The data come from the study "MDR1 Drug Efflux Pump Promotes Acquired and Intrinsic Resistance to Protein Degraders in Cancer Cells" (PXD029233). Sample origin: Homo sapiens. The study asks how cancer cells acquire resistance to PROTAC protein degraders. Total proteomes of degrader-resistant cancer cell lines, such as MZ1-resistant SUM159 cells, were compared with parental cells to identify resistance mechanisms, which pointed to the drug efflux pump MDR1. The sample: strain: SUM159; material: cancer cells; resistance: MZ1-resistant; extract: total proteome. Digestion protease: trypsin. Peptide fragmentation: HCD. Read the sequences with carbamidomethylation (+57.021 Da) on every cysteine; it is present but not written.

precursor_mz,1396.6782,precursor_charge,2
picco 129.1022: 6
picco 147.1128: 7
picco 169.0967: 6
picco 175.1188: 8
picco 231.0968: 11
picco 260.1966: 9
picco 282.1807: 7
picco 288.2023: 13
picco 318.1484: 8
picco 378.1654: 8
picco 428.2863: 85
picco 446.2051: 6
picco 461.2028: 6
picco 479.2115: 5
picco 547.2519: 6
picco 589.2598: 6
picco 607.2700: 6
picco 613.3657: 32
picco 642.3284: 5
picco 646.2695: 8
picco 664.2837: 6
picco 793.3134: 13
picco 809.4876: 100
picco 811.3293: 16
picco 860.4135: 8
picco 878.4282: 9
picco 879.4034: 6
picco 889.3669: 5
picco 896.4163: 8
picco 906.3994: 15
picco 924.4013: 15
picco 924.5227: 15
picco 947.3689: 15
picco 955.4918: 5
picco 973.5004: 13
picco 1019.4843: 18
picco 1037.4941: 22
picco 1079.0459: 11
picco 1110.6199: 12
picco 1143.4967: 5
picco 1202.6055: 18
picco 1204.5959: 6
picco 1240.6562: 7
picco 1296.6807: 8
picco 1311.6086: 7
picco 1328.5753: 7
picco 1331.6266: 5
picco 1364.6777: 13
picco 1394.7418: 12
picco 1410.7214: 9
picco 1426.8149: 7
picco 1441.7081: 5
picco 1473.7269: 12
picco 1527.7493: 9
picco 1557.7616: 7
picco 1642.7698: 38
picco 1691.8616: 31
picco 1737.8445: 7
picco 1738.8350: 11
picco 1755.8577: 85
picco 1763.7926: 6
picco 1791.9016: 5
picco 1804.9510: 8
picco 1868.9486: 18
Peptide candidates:
  TEFTQGM[Oxidation]ILPTM[Oxidation]NGESVDPVGQPALK	99%
Chemical formula: C120H194N30O42S2
Share of listed intensity explained: 74%
Protein: Activator of 90 kDa heat shock protein ATPase homolog 1 (AHSA1, O95433)
Position in protein: 157-182
Observed mass: 2791.342 Da
Residues the ladder does not order: T1-E2, P10-T11, G14-E15, S16-V17, P19-V20, G21-Q22, P23-A24
Marked peaks:
129.1022  y1-H2O
147.1128  y1
169.0967  PA internal
231.0968  b2
260.1966  y2
282.1807  PAL internal
318.1484  GM[Oxidation]I internal
378.1654  b3
428.2863  y4
446.2051  QGM[Oxidation]I internal
461.2028  b4-H2O
479.2115  b4
589.2598  b5-H2O
607.2700  b5
613.3657  y6
664.2837  b6
793.3134  b7-H2O
809.4876  y8
811.3293  b7
860.4135  b8-CH4SO
878.4282  y17 2+
896.4163  a8
906.3994  b8-H2O
924.4013  b8
924.5227  y9
973.5004  b9-CH4SO
1019.4843  b9-H2O
1037.4941  b9
1110.6199  y11
1296.6807  y13
1364.6777  precursor-CH4SO 2+
1410.7214  y14
1557.7616  y15
1691.8616  y17-CH4SO
1737.8445  y17-H2O
1738.8350  y17-NH3
1755.8577  y17
1804.9510  y18-CH4SO
1868.9486  y18